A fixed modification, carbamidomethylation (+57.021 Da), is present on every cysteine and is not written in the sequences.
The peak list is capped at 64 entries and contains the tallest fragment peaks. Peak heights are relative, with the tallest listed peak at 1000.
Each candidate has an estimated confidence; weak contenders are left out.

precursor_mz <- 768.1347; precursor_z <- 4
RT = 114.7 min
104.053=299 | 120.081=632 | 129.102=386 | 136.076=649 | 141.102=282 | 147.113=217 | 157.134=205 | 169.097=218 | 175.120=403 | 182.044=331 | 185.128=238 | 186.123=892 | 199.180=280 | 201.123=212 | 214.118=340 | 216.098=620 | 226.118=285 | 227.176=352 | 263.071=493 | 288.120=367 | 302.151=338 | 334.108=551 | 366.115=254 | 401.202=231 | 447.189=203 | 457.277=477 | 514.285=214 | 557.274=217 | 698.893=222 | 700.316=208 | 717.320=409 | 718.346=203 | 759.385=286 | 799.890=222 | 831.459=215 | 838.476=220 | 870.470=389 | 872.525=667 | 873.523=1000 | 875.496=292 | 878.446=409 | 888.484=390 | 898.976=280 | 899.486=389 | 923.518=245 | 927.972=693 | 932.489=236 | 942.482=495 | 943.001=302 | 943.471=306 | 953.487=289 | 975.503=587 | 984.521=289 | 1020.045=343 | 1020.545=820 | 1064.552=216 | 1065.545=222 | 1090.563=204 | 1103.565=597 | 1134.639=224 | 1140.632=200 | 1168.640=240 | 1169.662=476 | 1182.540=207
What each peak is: 175.120 = y1, 923.518 = y9, 698.893 = y13^2+, 870.470 = y16^2+, 898.976 = y17^2+, 942.482 = y18^2+, 1064.552 = y20^2+, 216.098 = b2, 717.320 = b6, 104.053 = imm M, 120.081 = imm F, 899.486 = y17^2+ isotope
Possible peptides:
* TNIECVPAGPFSGPM[+15.9949]VVSMRPLAPADAIR	85%
Modified residues: oxidation on M15 | Chemical formula: C133H217N37O40S3 | Calculated monoisotopic mass: 3068.5246 Da | Bonds covered: 9 of 28 | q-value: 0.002 | Precursor neutral mass: 3068.510 Da

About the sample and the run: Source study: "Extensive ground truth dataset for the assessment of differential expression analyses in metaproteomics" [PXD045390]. Proteins were cut into peptides with trypsin. MS/MS on Orbitrap Exploris 480, fragmentation by HCD.